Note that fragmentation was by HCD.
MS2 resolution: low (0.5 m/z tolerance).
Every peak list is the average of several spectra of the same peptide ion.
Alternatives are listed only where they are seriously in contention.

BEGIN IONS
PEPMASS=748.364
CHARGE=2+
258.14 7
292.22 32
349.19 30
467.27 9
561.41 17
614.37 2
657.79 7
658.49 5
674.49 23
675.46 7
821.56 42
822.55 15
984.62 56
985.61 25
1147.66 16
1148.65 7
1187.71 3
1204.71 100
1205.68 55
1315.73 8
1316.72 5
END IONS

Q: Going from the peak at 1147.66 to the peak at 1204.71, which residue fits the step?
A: The peaks are 57.05 apart, matching glycine (G) with residue mass 57.02.

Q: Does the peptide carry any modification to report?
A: None to report.

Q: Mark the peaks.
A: 292.22 is b2; 349.19 is b3; 561.41 is y5; 657.79 is y11-H2O(2+); 674.49 is y6; 821.56 is y7; 822.55 is y7+i; 984.62 is y8; 985.61 is y8+i; 1147.66 is y9; 1148.65 is y9+i; 1187.71 is y10-NH3; 1204.71 is y10; 1205.68 is y10+i; 1315.73 is y11-NH3; 1316.72 is y11-NH3+i

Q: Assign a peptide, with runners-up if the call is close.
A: YQGYYFLDLSAR [confident, 99%]

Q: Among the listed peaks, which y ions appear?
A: y5, y6, y7, y8, y9 and y10.

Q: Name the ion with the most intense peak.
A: That's y10 at m/z 1204.71, in other words the last 10 residues (GYYFLDLSAR), charge 1+.